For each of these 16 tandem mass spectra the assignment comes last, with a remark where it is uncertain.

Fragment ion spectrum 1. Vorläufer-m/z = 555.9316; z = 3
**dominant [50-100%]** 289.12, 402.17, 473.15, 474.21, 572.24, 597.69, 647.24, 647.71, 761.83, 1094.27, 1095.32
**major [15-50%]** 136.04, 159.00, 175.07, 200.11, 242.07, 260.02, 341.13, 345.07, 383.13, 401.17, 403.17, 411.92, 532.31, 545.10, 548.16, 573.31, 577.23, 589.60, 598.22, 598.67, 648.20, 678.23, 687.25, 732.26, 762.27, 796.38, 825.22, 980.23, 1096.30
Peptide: GSDLVQGGAGDDVALGGR, carrying a sodium ion in place of a proton (+21.982 Da) at an undetermined site
Confidence: strong, 90%
Next best: none
Annotated peaks: y5 at 473.15, y14^2 at 647.71, y4 at 402.17, y3 at 289.12, y6 at 572.24, b12 at 1094.27, y16^2 at 761.83, y13^2 at 598.22, b3 at 260.02, y4 isotope at 403.17, y7 at 687.25, a4 at 345.07, y1 at 175.07, y6 isotope at 573.31, b12^2 at 548.16

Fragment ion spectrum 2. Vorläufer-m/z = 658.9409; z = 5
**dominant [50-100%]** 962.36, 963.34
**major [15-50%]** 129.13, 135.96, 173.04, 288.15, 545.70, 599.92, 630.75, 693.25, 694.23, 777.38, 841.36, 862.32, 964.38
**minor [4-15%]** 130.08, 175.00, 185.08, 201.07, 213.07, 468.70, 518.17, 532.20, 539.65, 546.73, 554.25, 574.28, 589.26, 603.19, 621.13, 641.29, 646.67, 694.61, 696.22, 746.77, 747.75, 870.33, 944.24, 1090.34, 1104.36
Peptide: VSVHKN(+0.98)GQIVIGATYTETMGLKPGDEFEIR
Confidence: moderate, 70%
Next best: none
Annotated peaks: y8 at 962.36, y8 isotope at 963.34, immonium Y at 135.96, b22^3 at 777.38, y5 at 693.25, y11^2 at 630.75, y9^2 at 545.70, y2 at 288.15, y15^2 at 862.32, b10^2 at 532.20, y13^2 at 746.77, y12^2 at 696.22, y1 at 175.00, y9 at 1090.34

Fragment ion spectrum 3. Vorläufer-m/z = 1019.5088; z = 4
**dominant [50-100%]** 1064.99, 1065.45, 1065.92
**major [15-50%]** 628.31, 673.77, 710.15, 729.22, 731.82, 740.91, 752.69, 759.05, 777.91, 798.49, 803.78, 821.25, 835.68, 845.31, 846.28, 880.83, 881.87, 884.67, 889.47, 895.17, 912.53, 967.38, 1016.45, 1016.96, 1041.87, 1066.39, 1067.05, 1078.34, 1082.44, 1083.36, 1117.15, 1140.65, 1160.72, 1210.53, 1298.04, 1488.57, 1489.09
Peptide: QQGVTTLNKEPANTSSSTTPVATAPISTATENQENSSRR picked at isotope +1
Confidence: moderate, 80%
Next best: none
Annotated peaks: y20^2 at 1065.45, y31^3 at 1078.34, y19^2 at 1016.45, y15^2 at 845.31, b26^2 at 1298.04, y29^2 at 1488.57, y16^2 at 880.83, y22^3 at 777.91

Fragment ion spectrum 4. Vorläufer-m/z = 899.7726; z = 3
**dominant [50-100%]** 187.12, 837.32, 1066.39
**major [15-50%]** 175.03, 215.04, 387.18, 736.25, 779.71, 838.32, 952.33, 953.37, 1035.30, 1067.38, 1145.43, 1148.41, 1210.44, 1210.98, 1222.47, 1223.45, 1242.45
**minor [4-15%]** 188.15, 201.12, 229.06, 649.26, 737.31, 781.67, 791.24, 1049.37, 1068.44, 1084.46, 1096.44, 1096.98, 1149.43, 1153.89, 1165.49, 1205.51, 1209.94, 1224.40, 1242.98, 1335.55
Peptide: TILDELDRGSM(+15.99)DLGVNDTSFDLVR
Confidence: strong, 90%
Next best: none
Annotated peaks: a2 at 187.12, y9 at 1066.39, y7 at 837.32, y9 isotope at 1067.38, b2 at 215.04, y11 at 1222.47, y3 at 387.18, y8 at 952.33, y11 isotope at 1223.45, y7 isotope at 838.32, y6 at 736.25, y10-NH3 at 1148.41, y8 isotope at 953.37, y1 at 175.03, y22^2 at 1242.45, y10 at 1165.49, y9-NH3 at 1049.37, y11-NH3 at 1205.51, y6 isotope at 737.31, y12 at 1335.55, y10-NH3 isotope at 1149.43, y5 at 649.26

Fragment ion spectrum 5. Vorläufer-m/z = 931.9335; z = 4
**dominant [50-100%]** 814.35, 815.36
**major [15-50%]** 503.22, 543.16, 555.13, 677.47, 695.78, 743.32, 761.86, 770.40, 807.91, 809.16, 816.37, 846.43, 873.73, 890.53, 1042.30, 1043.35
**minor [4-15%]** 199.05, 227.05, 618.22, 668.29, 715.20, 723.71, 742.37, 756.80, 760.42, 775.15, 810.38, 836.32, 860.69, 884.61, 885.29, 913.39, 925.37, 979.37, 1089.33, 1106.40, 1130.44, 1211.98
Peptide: TPTQTDVESEKSPEIQADVDSQTSSEVPVDENLK and a sodium ion in place of a proton (+21.982 Da), position not fixed by the fragments
Confidence: weak, 40%
Next best: none
Annotated peaks: y7 at 814.35, y7 isotope at 815.36, y4 at 503.22, y19^2 or y9 at 1042.30, b7 at 743.32, y5 at 618.22, y8 at 913.39, b2 at 199.05, y22^2 at 1211.98

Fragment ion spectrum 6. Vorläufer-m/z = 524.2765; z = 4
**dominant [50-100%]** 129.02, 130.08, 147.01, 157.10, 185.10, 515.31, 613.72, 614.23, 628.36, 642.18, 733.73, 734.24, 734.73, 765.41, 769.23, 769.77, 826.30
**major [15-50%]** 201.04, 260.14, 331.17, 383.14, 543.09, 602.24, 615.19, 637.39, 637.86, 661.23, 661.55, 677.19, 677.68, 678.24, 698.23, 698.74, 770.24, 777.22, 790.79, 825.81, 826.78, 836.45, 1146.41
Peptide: LAAC(+57.02)C(+71.04)HVTTETAHLAIALK
Confidence: weak, 45%
Next best: none
Annotated peaks: a2 at 157.10, b13^2 at 734.24, y1 at 147.01, y6 at 628.36, y16^3 at 613.72, b7 at 826.30, b2 at 185.10, y1-H2O at 129.02, y7 at 765.41, y5 at 515.31, y17^3 at 637.39, b14^2 at 790.79, y18^3 at 661.23, b15^2 at 825.81, y2 at 260.14, y3 at 331.17, y8 at 836.45

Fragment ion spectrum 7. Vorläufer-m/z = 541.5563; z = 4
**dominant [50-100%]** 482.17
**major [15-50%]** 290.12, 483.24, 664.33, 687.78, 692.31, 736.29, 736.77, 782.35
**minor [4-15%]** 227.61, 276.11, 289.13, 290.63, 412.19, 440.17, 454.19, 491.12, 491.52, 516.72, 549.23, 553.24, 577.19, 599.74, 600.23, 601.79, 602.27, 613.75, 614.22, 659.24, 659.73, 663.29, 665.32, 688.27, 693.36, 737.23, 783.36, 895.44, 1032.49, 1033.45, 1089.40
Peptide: DRPIPIPGN(+0.98)GLHITQLGHVK
Confidence: strong, 90%
Next best: none
Annotated peaks: b4 at 482.17, y14^2 at 736.29, b6 at 692.31, y6-NH3 or a6 at 664.33, y7 at 782.35, b4 isotope at 483.24, b5^2 at 290.12, y13^2 at 687.78, y8 at 895.44, a4 at 454.19, b6 isotope at 693.36, y4 at 440.17, y14^3 at 491.52, y11^2 at 601.79, y9 at 1032.49, y7 isotope at 783.36, y12^2 at 659.24, y9 isotope at 1033.45, y9^2 at 516.72, y5 at 553.24, y6-H2O at 663.29

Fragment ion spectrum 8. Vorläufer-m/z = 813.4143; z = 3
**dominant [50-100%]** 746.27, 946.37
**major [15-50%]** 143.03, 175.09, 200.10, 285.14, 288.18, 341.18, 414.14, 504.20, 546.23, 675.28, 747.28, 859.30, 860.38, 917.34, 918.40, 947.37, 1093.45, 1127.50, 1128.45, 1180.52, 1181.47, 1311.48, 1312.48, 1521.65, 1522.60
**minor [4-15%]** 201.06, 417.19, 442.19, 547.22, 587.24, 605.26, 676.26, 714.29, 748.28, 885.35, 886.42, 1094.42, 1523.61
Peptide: no peptide assigned

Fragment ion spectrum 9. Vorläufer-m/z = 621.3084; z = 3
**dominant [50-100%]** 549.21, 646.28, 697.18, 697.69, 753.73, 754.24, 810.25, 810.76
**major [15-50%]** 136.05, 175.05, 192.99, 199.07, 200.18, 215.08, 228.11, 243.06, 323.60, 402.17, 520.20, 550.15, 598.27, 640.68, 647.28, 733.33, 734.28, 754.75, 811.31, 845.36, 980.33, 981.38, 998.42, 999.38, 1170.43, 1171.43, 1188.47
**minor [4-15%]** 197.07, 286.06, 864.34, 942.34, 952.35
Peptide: ELIINYTEMSPFVQR and a sodium ion in place of a proton (+21.982 Da), position not fixed by the fragments
Confidence: strong, 90%
Next best: none
Annotated peaks: y5 at 646.28, y13^2 at 810.76, y12^2 at 753.73, y11^2 at 697.18, y4 at 549.21, a2 at 215.08, y5 isotope at 647.28, y6 at 733.33, y5^2 at 323.60, b2 at 243.06, y3 at 402.17, b8 at 998.42, y1 at 175.05, immonium Y at 136.05, b8 isotope at 999.38, y10^2 at 640.68, y7 at 864.34, y2-NH3 at 286.06

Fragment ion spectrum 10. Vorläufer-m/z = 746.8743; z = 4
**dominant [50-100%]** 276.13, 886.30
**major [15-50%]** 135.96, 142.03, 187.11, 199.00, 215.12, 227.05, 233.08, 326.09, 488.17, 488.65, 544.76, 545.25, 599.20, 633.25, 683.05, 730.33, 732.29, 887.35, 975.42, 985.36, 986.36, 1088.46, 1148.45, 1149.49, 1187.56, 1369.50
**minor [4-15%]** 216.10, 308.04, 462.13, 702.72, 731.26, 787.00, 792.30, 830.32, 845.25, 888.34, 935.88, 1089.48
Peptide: LTPEVVAHVN(+0.98)QLVSQGYYVGTEHADTR
Confidence: weak, 55%
Next best: LTPEVVAHVNQ(+0.98)LVSQGYYVGTEHADTR [very weak, 15%]
Too few site-determining ions to place the modification firmly.
Annotated peaks (best match): y8 at 886.30, y2 at 276.13, y8 isotope at 887.35, y9 at 985.36, immonium Y at 135.96, y10 at 1148.45, y5 at 599.20, y9 isotope at 986.36, a2 at 187.11, y10 isotope at 1149.49, b2 at 215.12, y14^2 at 792.30, y4 at 462.13

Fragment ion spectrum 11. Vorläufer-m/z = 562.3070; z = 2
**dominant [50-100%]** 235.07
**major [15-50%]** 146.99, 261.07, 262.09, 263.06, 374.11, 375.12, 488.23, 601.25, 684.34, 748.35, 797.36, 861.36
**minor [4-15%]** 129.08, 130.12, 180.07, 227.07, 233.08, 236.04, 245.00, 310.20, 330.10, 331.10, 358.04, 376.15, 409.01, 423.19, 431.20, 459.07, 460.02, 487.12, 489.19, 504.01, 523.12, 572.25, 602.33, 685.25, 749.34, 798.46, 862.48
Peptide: N(+0.98)FLM(+15.99)LLIDK
Confidence: very strong, 98%
Next best: none
Annotated peaks: a2 at 235.07, y3 at 375.12, y2 at 262.09, y5 at 601.25, y6 at 748.35, b2 at 263.06, y4 at 488.23, y7 at 861.36, y1 at 146.99, b6 at 749.34, y5 isotope at 602.33, b2-H2O or y2-NH3 at 245.00, b3 at 376.15, b4 at 523.12, y4 isotope at 489.19, b3-H2O or y3-NH3 at 358.04, y7^2 at 431.20, y1-H2O at 129.08

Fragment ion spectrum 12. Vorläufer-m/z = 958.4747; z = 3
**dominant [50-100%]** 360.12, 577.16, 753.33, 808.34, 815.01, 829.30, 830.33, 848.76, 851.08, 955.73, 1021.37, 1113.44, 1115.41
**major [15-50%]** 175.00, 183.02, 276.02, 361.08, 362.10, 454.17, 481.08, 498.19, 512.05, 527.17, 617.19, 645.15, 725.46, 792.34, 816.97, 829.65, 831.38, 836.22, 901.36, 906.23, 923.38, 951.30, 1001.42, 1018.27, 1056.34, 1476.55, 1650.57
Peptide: GAFIHNIM(+15.99)PLISSPEHGTYFGLN(+0.98)GQR
Confidence: strong, 85%
Next best: none
Annotated peaks: y22^3 at 829.30, y3 at 360.12, b7 at 753.33, y10 at 1113.44, b20^2 at 1115.41, b3 at 276.02, y7 at 792.34, y1 at 175.00, y13 at 1476.55, y9 at 1056.34, y6 at 645.15, y15 at 1650.57

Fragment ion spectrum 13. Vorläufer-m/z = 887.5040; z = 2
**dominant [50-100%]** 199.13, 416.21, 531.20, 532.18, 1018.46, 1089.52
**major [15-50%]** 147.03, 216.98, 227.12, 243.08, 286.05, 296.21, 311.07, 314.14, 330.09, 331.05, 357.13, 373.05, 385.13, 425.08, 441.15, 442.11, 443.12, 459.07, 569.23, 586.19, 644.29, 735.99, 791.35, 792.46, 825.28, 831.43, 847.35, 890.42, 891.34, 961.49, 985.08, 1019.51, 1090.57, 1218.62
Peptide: LISELEAGAVFIN(+0.98)GLVK
Confidence: very strong, 99%
Next best: none
Annotated peaks: y5 at 531.20, y10 at 1018.46, a2 at 199.13, y4 at 416.21, y11 at 1089.52, y7 at 791.35, y6 at 644.29, y12 at 1218.62, y8 at 890.42, b4-H2O at 425.08, b2 at 227.12, y11 isotope at 1090.57, y10 isotope at 1019.51, a3 at 286.05, b3 at 314.14, b4 at 443.12, y8 isotope at 891.34, b3-H2O at 296.21, y1 at 147.03, y9 at 961.49

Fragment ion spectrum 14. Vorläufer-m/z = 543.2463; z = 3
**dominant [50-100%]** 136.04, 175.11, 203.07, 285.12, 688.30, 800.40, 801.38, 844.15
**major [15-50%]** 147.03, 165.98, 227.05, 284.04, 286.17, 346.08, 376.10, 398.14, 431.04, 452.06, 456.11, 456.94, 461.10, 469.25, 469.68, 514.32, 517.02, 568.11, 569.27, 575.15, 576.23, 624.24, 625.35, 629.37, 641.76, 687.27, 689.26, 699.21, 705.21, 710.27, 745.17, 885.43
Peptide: TEDMEVVNAIGQGDK with a sodium ion in place of a proton (+21.982 Da) (unlocalised)
Confidence: strong, 90%
Next best: none
Annotated peaks: a2 at 203.07, y7 at 710.27, b6 at 705.21, y4 at 469.25, y2 at 284.04, b3 at 346.08, y12^2 at 641.76, y1 at 147.03, y13^2 at 699.21

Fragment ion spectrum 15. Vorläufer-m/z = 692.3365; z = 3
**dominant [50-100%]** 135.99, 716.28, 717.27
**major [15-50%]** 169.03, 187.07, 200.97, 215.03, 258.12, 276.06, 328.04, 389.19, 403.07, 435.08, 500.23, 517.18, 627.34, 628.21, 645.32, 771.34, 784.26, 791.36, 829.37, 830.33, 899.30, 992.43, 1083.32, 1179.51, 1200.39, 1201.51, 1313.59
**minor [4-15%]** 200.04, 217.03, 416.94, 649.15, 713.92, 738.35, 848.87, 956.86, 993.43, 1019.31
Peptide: VDTDAM(+15.99)LIGEYIAQQLEK with a sodium ion in place of a proton (+21.982 Da); the site is not settled
Confidence: strong, 90%
Next best: none
Annotated peaks: y6 at 716.28, y6 isotope at 717.27, immonium Y at 135.99, y7 at 829.37, b10 at 1083.32, y10 at 1200.39, b2 at 215.03, y5 at 645.32, y10 isotope at 1201.51, a2 at 187.07, y7 isotope at 830.33, y4 at 517.18, y5-NH3 at 628.21, y3 at 389.19, a4 at 403.07, y4-NH3 at 500.23, y11 at 1313.59, y2-H2O at 258.12, y8 at 992.43, y2 at 276.06, y5-H2O at 627.34, b6 at 649.15, y12^2 at 713.92, y8 isotope at 993.43

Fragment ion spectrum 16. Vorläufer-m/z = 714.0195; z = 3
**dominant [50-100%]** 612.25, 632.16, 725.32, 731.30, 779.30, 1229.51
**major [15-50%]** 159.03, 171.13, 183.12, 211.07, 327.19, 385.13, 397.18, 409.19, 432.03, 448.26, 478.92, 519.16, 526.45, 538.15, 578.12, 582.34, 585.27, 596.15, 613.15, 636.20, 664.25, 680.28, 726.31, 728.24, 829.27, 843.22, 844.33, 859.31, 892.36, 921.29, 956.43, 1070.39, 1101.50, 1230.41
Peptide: PLWSQLLTMNLDSM(+15.99)EFAK
Confidence: very strong, 99%
Next best: none
Annotated peaks: b6 at 725.32, b5 at 612.25, y7 at 843.22, a2 or y3^2 at 183.12, y9 or b9 at 1070.39, b5 isotope at 613.15, b3 at 397.18, y6 at 728.24, y8^2 at 478.92, y14^2 at 829.27, y8 at 956.43, b2 at 211.07, y7 isotope at 844.33, immonium W at 159.03, b6 isotope at 726.31

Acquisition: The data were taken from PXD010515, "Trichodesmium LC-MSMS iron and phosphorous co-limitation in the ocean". The sample analysed here came from Trichodesmium erythraeum IMS101. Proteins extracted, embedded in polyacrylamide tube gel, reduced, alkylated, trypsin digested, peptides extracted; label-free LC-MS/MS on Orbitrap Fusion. Experimental condition: strain: IMS101. The proteins underwent trypsin digestion. MS instrument: Orbitrap Fusion. Fragment m/z values are accurate only to about 0.5.